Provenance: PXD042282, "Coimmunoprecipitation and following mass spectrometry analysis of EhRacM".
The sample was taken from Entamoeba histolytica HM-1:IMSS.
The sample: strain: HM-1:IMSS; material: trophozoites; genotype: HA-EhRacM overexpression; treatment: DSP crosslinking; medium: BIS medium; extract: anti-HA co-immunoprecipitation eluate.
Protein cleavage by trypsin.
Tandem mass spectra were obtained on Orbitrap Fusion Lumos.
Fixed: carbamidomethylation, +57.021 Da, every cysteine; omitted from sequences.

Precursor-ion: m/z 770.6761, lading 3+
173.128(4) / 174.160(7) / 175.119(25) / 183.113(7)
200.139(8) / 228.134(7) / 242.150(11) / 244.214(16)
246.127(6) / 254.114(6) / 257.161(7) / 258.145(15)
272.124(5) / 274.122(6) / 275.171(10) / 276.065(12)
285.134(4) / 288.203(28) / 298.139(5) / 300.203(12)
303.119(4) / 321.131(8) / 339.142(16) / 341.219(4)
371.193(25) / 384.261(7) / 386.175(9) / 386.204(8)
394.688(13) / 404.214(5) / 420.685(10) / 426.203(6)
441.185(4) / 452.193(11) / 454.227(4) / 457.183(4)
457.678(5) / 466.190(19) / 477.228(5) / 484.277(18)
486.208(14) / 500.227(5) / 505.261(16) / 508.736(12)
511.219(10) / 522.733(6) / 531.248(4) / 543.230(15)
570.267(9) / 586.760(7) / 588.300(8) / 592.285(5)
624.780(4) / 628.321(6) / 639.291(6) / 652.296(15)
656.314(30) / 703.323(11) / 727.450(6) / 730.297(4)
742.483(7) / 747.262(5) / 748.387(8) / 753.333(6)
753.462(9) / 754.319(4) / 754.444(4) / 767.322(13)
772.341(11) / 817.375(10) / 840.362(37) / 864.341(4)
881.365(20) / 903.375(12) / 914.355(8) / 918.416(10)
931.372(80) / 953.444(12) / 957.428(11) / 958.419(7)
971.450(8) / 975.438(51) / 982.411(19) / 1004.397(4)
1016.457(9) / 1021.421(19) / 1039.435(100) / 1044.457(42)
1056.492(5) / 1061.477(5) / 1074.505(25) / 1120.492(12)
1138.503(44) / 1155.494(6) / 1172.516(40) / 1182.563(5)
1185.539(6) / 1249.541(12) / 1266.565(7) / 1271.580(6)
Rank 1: NSHFGIDCLQVGTNDM[Oxidation]TEQK - 0.99
PTMs: oxidation on M16; Precursor error: +0.5 ppm; Species: Entamoeba histolytica; Precursor neutral mass: 2309.006 Da; Order not shown by the fragments: N1-H3, Q19-K20
Fragment assignments: y2+ at 275.17 | y3+ at 404.21 | y4+ at 505.26 | y5+ at 652.30 | y6+ at 767.32 | y7+ at 881.37 | y7++ at 441.19 | y8+ at 982.41 | y9+ at 1039.44 | y10+ at 1138.50 | y11+ at 1266.57 | b3+ at 339.14 | b4+ at 486.21 | b5+ at 543.23 | b6+ at 656.31 | b7++ at 386.18 | b8+ at 931.37 | b8++ at 466.19 | b9+ at 1044.46 | b9++ at 522.73 | b10+ at 1172.52 | b10++ at 586.76 | b11+ at 1271.58 | b16++ at 903.38 | y2-H2O+ at 257.16 | y2-NH3+ at 258.15 | y3-H2O+ at 386.20 | y5-CH4SO+ at 588.30 | y6-CH4SO+ at 703.32 | y7-NH3+ at 864.34 | y8-CH4SO+ at 918.42 | y9-CH4SO+ at 975.44 | y9-H2O+ at 1021.42 | y9-H2O++ at 511.22 | y10-CH4SO+ at 1074.51 | y10-H2O+ at 1120.49 | y11-NH3+ at 1249.54 | y11-H2O++ at 624.78 | b3-H2O+ at 321.13 | b6-NH3+ at 639.29 | b7-H2O+ at 753.33 | b7-NH3+ at 754.32 | b8-H2O++ at 457.18 | b8-NH3++ at 457.68 | b10-NH3+ at 1155.49 | a6+ at 628.32 | a9+ at 1016.46 | int(QV-CO) at 200.14 | int(QV) at 228.13 | int(LQ) at 242.15 | int(CL-CO) at 246.13 | int(CL) at 274.12 | int(DC) at 276.07 | int(HF) at 285.13 | int(LQV) at 341.22